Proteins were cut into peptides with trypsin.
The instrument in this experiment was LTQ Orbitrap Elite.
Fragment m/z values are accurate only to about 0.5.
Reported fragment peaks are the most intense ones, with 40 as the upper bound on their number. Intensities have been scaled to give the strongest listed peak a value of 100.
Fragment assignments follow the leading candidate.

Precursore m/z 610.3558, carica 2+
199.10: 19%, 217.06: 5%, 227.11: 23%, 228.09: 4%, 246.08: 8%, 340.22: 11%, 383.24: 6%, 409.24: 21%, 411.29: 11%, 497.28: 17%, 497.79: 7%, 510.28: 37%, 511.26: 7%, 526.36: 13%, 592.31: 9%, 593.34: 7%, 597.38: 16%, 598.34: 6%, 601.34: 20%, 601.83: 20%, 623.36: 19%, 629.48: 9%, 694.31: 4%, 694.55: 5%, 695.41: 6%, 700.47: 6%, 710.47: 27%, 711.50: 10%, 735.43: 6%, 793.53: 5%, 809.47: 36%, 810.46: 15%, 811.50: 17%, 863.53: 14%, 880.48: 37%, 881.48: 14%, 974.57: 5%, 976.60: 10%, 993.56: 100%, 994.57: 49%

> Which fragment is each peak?
y2 (246.08), y3 (409.24), y4 (510.28), y5 (623.36), y6 (694.55), y7 (809.47), y8 (880.48), y9 (993.56), y9++ (497.28), b2 (227.11), b3 (340.22), b4 (411.29), b5 (526.36), b6 (597.38), b7 (710.47), b8 (811.50), b9 (974.57), y8-NH3 (863.53), y9-NH3 (976.60), b8-H2O (793.53), a2 (199.10), a4 (383.24), precursor-H2O++ (601.34), y4 M+1 (511.26), b6 M+1 (598.34), b7 M+1 (711.50), y7 M+1 (810.46), y8 M+1 (881.48), y9 M+1 (994.57)

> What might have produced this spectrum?
* LILADALTYAR (confidence 99%)

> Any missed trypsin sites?
No site was missed.

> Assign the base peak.
The peak at m/z 993.56 comes from y9, that is, the last 9 residues (LADALTYAR), charge 1+.

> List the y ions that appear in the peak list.
y2, y3, y4, y5, y6, y7, y8 and y9.